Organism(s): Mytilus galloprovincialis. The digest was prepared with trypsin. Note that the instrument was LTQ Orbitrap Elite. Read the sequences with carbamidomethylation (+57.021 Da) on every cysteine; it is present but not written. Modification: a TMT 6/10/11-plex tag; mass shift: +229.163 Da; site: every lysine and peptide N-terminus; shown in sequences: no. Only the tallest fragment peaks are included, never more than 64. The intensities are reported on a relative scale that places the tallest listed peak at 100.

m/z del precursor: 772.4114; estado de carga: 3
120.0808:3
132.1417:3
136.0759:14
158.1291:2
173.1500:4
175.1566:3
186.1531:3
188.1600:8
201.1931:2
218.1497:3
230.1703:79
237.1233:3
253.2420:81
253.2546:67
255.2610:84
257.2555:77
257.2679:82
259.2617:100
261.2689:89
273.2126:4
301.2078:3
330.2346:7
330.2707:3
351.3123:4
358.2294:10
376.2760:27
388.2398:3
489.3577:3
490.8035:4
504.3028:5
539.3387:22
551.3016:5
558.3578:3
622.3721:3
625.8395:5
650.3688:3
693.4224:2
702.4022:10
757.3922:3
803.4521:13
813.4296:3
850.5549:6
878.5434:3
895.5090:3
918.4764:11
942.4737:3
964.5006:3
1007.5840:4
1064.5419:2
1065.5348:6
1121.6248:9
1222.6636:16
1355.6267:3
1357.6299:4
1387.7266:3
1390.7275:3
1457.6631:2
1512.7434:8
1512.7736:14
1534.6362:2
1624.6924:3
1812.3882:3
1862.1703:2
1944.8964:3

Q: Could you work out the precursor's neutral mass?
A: Evaluating 3 × (m/z − 1.00728) gives 2314.212 Da.

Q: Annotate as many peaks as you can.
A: 376.2760 y1 +K; 539.3387 y2 +Y; 702.4022 y3 +Y; 803.4521 y4 +T; 918.4764 y5 +D; 1065.5348 y6 +F; 358.2294 b1 +Q; 878.5434 b3 +KY; 1007.5840 b4 +E; 504.3028 b4²⁺; 1121.6248 b5 +N; 625.8395 b6²⁺ +E; 1512.7736 b8 +FD; 330.2346 a1; 850.5549 a3; 120.0808 immonium F; 136.0759 immonium Y; 230.1703 cleaved tag

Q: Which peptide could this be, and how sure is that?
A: QKYENEFDTYYK
Match confidence: 0.99
Further peaks fit a co-eluting peptide: ASYVYENIK [z=2] - 388.2398 b2; 489.3577 y2; 551.3016 b3; 650.3688 b4; 813.4296 b5; 895.5090 y5; 942.4737 b6